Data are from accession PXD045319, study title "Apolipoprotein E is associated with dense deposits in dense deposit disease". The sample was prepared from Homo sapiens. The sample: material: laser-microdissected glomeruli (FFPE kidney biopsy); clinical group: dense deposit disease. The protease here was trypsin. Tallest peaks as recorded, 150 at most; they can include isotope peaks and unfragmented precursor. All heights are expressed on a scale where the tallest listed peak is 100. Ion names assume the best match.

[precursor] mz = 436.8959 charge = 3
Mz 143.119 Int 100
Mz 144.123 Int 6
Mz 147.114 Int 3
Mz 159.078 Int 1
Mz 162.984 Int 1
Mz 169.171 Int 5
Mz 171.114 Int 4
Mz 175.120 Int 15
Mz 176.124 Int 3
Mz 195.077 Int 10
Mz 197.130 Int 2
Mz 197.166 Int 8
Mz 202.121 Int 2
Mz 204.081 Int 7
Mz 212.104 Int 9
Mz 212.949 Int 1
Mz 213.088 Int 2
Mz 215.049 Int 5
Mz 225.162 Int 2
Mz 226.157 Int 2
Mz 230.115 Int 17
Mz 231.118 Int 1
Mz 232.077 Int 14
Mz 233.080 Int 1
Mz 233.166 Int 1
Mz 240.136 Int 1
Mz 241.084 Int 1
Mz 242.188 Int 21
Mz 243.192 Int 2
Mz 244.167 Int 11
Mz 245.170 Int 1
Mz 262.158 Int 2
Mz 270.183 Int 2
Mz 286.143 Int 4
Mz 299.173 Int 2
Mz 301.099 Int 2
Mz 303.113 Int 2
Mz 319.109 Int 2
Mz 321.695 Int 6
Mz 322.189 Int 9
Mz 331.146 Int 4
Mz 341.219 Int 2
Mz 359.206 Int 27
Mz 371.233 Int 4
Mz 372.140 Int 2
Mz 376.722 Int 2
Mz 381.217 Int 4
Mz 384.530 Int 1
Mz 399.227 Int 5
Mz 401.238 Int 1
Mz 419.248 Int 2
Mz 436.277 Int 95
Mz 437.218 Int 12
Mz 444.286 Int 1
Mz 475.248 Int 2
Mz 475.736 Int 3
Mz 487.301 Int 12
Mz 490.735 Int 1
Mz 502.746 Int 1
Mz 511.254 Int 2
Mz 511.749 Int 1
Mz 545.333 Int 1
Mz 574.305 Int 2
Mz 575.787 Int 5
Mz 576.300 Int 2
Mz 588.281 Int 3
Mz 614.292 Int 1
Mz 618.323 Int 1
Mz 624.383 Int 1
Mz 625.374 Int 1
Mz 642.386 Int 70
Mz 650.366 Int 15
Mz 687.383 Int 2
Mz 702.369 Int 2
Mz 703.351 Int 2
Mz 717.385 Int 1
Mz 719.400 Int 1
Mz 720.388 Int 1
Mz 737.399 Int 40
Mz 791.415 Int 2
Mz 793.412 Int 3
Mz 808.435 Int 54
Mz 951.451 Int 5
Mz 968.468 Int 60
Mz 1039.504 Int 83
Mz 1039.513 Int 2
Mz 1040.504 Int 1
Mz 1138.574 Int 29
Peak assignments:
y1 175.120
y3 359.206
y4 487.301
y5 650.366
y6 737.399
y7 808.435
y8 968.468
y9 1039.504
y10 1138.574
b1 171.114
b2 270.183
b3 341.219
y7-NH3 791.415
y9-H2O²⁺ 511.254
a1 143.119
a2 242.188
internal AS 159.078
internal AC[Carbamidomethyl]-CO 204.081
internal KP 226.157
internal AC[Carbamidomethyl] 232.077
internal C[Carbamidomethyl]AS-H2O 301.099
internal AC[Carbamidomethyl]A 303.113
internal C[Carbamidomethyl]AS 319.109
internal VAC[Carbamidomethyl] 331.146
a1 M+1 144.123
y1 M+1 176.124
internal AC[Carbamidomethyl] M+1 233.080
a2 M+1 243.192
y9 M+1 1040.504
Peptide matches:
- [Carbamidomethyl]-IVAC[Carbamidomethyl]ASYKPSR	good, 85%
Mods: carbamidomethylation on the N-terminus and carbamidomethylation on C4; Matched intensity: 60%; Backbone bonds with an ion: 9 of 10; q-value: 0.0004; From protein: Complement C5 (C5, P01031)